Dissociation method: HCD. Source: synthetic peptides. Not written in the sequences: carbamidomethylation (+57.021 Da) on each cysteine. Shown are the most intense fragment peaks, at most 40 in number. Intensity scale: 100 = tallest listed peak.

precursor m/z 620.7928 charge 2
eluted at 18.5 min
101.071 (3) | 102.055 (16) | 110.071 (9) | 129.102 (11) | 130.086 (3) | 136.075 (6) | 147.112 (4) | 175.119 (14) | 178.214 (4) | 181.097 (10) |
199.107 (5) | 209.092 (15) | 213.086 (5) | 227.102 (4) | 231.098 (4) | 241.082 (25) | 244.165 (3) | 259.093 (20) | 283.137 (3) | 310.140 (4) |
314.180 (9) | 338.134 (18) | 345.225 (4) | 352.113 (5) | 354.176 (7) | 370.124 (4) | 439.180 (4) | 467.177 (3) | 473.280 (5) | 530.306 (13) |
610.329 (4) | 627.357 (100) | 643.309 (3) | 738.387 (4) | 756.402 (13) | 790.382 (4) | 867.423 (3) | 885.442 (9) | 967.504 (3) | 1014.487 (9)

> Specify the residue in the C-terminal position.
Arginine [R].

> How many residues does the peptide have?
Residue count: 12.

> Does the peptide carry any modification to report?
Negative.

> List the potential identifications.
EPEEEPGGAAVR - 99%

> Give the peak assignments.
102.055 (a1); 175.119 (y1); 199.107 (a2); 209.092 (b2-H2O); 227.102 (b2); 231.098 (int EE-CO); 241.082 (int EE-H2O); 259.093 (int EE); 314.180 (y7^2); 338.134 (b3-H2O); 345.225 (y3); 354.176 (int PGGAA); 467.177 (b4-H2O); 473.280 (y5); 530.306 (y6); 610.329 (y7-NH3); 627.357 (y7); 738.387 (y8-H2O); 756.402 (y8); 867.423 (y9-H2O); 885.442 (y9); 1014.487 (y10)

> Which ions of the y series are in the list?
y1, y3, y5, y6, y7, y8, y9 and y10.

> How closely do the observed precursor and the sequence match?
Error -1.7 ppm vs. calculated m/z 620.7938.

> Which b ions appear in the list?
b2.